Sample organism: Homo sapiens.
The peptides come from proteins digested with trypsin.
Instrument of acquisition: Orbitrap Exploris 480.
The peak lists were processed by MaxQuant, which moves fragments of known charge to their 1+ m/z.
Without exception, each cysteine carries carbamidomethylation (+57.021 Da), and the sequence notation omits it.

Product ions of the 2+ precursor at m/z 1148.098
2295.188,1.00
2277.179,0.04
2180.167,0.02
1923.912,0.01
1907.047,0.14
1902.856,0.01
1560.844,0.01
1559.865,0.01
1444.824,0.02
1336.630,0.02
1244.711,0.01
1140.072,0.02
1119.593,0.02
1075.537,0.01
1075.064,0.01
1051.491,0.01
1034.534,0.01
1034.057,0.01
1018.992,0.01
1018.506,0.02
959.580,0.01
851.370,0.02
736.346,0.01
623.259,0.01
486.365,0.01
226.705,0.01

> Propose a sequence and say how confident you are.
DLCPHLDSIGEVTKEDLLLK
Confidence: 99%

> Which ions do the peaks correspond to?
486.365 is y4 | 959.580 is y8 | 1244.711 is y11 | 1444.824 is y13 | 1559.865 is y14 | 1907.047 is y17 | 1034.057 is y18++ | 2180.167 is y19 | 623.259 is b5 | 736.346 is b6 | 851.370 is b7 | 1051.491 is b9 | 1336.630 is b12 | 1018.506 is b18++ | 1075.064 is b19++ | 2295.188 is precursor

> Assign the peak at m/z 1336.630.
At m/z 1336.630 the ion is b12, which denotes the first 12 residues (DLCPHLDSIGEV), charge 1+.

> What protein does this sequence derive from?
Ubiquitin carboxyl-terminal hydrolase 20 (USP20, Q9Y2K6), residues 6 to 25.

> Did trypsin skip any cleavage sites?
1; cleavage was missed after K14.

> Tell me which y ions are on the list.
y4, y8, y11, y13, y14, y17, y18 and y19.